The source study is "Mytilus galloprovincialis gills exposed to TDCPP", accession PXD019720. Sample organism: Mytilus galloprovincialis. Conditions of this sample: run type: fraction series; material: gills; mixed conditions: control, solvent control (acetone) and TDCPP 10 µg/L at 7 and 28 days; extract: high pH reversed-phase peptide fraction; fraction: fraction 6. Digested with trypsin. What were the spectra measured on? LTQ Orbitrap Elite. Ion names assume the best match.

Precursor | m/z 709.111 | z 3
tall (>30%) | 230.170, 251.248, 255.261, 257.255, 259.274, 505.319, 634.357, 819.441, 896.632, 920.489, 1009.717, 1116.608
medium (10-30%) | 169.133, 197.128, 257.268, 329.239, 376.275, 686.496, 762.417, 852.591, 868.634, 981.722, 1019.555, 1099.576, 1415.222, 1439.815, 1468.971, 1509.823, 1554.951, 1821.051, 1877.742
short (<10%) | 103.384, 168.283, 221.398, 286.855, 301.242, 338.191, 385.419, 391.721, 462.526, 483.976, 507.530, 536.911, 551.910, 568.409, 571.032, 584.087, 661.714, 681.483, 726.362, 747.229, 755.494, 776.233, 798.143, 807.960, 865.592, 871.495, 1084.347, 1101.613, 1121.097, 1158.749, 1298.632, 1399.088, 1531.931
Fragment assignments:
y1 +K[TMT6plex] 376.275
y2 +E 505.319
y3 +E 634.357
y4 +Q 762.417
y5 +G 819.441
y6 +T 920.489
y7 +V 1019.555
y8 +P 1116.608
b1 +[TMT6plex]-V 329.239
b2 +K[TMT6plex] 686.496
b4 +PL 896.632
b5 +L 1009.717
y8-NH3 1099.576
a1 301.242
a4 868.634
a5 981.722
internal PV-CO 169.133
internal PV 197.128
internal K[TMT6plex]PLL 681.483
tag ion 230.170
Best hit: [TMT6plex]-VK[TMT6plex]PLLPVTGQEEK[TMT6plex] (confident)
Formula: C89[13C]12H172N19[15N]3O26
Bond coverage: 11 of 12
From protein: Myosin heavy chain (MGAL_10B062845, A0A8B6EPW8)
Precursor neutral mass: 2124.311 Da